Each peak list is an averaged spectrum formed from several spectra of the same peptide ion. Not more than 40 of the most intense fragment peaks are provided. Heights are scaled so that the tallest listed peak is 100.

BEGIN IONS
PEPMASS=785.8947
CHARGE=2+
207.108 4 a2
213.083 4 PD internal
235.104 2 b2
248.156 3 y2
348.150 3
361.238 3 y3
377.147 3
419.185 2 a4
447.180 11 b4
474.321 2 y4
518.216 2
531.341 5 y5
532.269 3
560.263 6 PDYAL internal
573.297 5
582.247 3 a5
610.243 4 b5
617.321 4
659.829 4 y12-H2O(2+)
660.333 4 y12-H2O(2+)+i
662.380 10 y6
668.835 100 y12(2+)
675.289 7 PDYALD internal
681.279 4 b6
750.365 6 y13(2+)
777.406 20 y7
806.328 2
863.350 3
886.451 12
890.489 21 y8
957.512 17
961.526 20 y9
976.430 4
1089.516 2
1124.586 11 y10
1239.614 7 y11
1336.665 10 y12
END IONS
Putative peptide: AYPDYALDMGLITK
Probability: 0.99
Mods: none | Monoisotopic mass: 1569.7749 Da | Matched intensity: 82% | Bonds covered: 12 of 13 | Stretches of unproven order: T13-K14

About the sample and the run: Material from Zea mays was analysed. Ion dissociation was performed by CID.